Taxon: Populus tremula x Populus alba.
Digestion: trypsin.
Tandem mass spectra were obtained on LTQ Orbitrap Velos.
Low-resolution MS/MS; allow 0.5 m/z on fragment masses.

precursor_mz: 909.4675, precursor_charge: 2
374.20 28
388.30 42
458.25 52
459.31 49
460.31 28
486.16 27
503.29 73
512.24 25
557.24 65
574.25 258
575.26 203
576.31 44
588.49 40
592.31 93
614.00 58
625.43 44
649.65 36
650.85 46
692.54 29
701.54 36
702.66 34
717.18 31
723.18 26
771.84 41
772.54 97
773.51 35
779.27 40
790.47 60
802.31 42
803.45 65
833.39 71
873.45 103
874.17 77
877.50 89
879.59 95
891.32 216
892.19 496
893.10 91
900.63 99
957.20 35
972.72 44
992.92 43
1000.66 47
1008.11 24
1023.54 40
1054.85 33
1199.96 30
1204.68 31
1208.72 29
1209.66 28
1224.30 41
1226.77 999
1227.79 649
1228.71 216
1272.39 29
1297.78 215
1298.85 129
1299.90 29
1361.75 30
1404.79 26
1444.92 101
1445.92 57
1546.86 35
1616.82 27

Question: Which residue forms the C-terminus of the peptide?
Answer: It is lysine (K).

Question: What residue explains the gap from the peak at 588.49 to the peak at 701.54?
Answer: They sit 113.05 apart, and that matches leucine or isoleucine (L/I) (residue mass 113.08).

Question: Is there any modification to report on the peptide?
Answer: No modification to report.

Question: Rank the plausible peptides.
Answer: NTGTFAPEGEILEALQK
Confidence in the match: 99%

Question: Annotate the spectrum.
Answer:
388.30  y3 +LQK
588.49  y5 +EA
701.54  y6 +L
1000.66  y9 +GEI
1226.77  y11 +PE
614.00  y11++
1297.78  y12 +A
649.65  y12++
1444.92  y13 +F
723.18  y13++
374.20  b4
592.31  b6 +FA
1208.72  y11-H2O
503.29  b5-H2O
574.25  b6-H2O
790.47  a8
900.63  prec-H2O++
1227.79  y11 isotope
1298.85  y12 isotope
1445.92  y13 isotope

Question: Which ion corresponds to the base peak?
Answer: Peak m/z 1226.77 -> y11: the last 11 residues (PEGEILEALQK), charge 1+.

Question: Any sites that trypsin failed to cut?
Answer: None.